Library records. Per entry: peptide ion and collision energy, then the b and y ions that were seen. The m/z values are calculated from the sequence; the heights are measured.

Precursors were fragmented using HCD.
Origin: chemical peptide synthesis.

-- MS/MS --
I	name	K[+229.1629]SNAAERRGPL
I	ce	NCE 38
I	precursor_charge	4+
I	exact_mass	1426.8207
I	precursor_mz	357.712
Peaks
229.155: 44 y(2); 286.176: 12 y(3)
299.693: 83 y(5)²⁺; 364.214: 37 y(6)²⁺
399.733: 60 y(7)²⁺; 435.251: 100 y(8)²⁺
442.277: 22 y(4); 445.297: 24 b(2)
492.273: 66 y(9)²⁺; 535.789: 12 y(10)²⁺
559.340: 12 b(3)

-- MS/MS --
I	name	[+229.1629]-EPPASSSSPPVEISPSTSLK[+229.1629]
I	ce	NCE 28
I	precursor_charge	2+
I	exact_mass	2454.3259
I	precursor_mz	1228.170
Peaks
359.213: 23 b(1); 376.276: 8 y(1)
456.266: 4 b(2); 489.360: 3 y(2)
576.392: 4 y(3); 624.355: 5 b(4)
677.440: 2 y(4); 711.387: 3 b(5)
742.432: 5 y(12)²⁺; 798.419: 3 b(6)
861.524: 14 y(6); 885.452: 6 b(7)
948.556: 14 y(7); 972.484: 23 b(8)
1049.068: 100 y(19)²⁺; 1061.640: 6 y(8)
1190.683: 5 y(9); 1265.657: 3 b(11)
1386.804: 3 y(11); 1394.700: 4 b(12)
1483.857: 19 y(12); 1507.784: 6 b(13)
1570.889: 2 y(13); 1594.816: 4 b(14)

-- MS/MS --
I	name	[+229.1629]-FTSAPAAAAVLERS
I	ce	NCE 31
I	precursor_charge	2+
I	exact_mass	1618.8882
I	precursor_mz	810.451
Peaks
262.151: 40 y(2); 377.239: 92 b(1)
391.194: 5 y(3); 478.286: 43 b(2)
504.278: 9 y(4); 565.318: 50 b(3)
603.346: 7 y(5); 636.355: 100 b(4)
674.383: 6 y(6); 733.408: 3 b(5)
745.420: 12 y(7); 757.930: 58 b(13)²⁺
804.445: 10 b(6); 816.457: 8 y(8)
875.482: 13 b(7); 887.495: 5 y(9)
946.520: 12 b(8); 984.547: 80 y(10)
1017.557: 19 b(9); 1055.584: 20 y(11)
1116.625: 12 b(10); 1142.616: 24 y(12)
1229.709: 4 b(11); 1243.664: 36 y(13)
1358.752: 5 b(12)

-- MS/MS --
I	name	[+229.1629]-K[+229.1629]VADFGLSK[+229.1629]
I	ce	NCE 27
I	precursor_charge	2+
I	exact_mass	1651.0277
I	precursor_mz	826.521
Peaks
376.276: 26 y(1); 436.784: 5 b(4)²⁺
463.308: 22 y(2); 587.428: 23 b(1)
633.413: 11 y(4); 686.497: 12 b(2)
757.534: 8 b(3); 780.482: 96 y(5)
872.561: 100 b(4); 895.509: 9 y(6)
966.546: 14 y(7); 1065.614: 18 y(8)
1189.734: 11 b(7); 1276.767: 10 b(8)

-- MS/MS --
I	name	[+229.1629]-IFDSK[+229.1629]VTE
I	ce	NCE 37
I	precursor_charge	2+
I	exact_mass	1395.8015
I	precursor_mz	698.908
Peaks
343.254: 65 b(1); 490.323: 18 b(2)
525.323: 47 b(5)²⁺; 574.858: 44 b(6)²⁺
605.350: 100 b(3); 625.381: 30 b(7)²⁺
692.382: 9 b(4); 705.434: 9 y(4)
792.466: 77 y(5); 907.493: 21 y(6)
1054.562: 51 y(7)

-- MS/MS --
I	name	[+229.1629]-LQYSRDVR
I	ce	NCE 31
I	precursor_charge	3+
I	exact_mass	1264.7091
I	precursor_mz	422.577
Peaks
175.119: 12 y(1); 274.187: 85 y(2)
343.254: 9 b(1); 389.214: 4 y(3)
439.258: 7 b(5)²⁺; 462.238: 2 y(7)²⁺
471.313: 17 b(2); 496.772: 100 b(6)²⁺
546.306: 4 b(7)²⁺; 634.376: 5 b(3)
721.408: 2 b(4)

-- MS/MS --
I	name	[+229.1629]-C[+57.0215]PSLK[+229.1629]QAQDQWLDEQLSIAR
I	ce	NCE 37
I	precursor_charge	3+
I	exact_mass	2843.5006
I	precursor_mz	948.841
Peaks
175.119: 38 y(1); 246.156: 11 y(2)
359.240: 10 y(3); 390.201: 100 b(1)
446.272: 16 y(4); 522.817: 24 b(5)²⁺
559.356: 11 y(5); 574.286: 10 b(3)
586.847: 32 b(6)²⁺; 622.365: 27 b(7)²⁺
686.395: 22 b(8)²⁺; 687.415: 30 y(6)
743.908: 95 b(9)²⁺; 807.937: 43 b(10)²⁺
816.457: 76 y(7); 900.977: 16 b(11)²⁺
931.484: 25 y(8); 957.519: 8 b(12)²⁺
1015.032: 22 b(13)²⁺; 1044.568: 24 y(9)
1079.554: 13 b(14)²⁺; 1136.118: 3 y(17)²⁺
1143.583: 6 b(15)²⁺; 1228.161: 21 y(19)²⁺
1230.648: 14 y(10); 1335.702: 3 b(19)²⁺
1358.706: 21 y(11); 1473.733: 6 y(12)
1601.792: 3 y(13); 1672.829: 3 y(14)

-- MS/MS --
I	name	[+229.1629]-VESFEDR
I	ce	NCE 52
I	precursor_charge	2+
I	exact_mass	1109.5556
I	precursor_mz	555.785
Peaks
175.119: 100 y(1); 290.146: 29 y(2)
329.239: 22 b(1); 419.188: 2 y(3)
458.281: 29 b(2); 545.313: 18 b(3)
566.257: 1 y(4); 653.289: 4 y(5)
692.382: 2 b(4); 782.332: 1 y(6)

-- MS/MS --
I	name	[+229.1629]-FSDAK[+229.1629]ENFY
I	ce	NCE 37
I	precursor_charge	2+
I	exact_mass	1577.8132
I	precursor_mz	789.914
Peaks
329.150: 2 y(2); 377.239: 24 b(1)
464.271: 11 b(2); 504.300: 14 b(5)²⁺
568.821: 27 b(6)²⁺; 579.298: 100 b(3)
625.843: 49 b(7)²⁺; 650.335: 19 b(4)
699.377: 20 b(8)²⁺; 929.493: 14 y(5)
1000.530: 47 y(6); 1115.557: 9 y(7)
1202.589: 29 y(8)

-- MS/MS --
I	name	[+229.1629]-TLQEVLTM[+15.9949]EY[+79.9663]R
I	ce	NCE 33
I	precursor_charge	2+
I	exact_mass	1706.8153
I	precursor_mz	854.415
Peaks
175.119: 43 y(1); 331.218: 61 b(1)
418.149: 100 y(2); 444.302: 53 b(2)
547.191: 12 y(3); 572.361: 43 b(3)
694.227: 6 y(4); 701.403: 73 b(4)
795.274: 15 y(5); 800.472: 80 b(5)
908.358: 14 y(6); 913.556: 63 b(6)
1007.427: 15 y(7); 1014.603: 31 b(7)
1136.469: 10 y(8); 1290.681: 11 b(9)
1377.612: 9 y(10); 1533.711: 9 b(10)

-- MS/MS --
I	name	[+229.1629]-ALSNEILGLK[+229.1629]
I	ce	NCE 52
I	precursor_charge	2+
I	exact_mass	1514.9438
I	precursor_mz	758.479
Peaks
301.207: 100 b(1); 376.276: 30 y(1)
414.291: 37 b(2); 489.360: 7 y(2)
501.323: 26 b(3); 546.381: 15 y(3)
615.366: 33 b(4); 659.465: 8 y(4)
744.409: 40 b(5); 772.549: 1 y(5)
857.493: 7 b(6); 970.577: 1 b(7)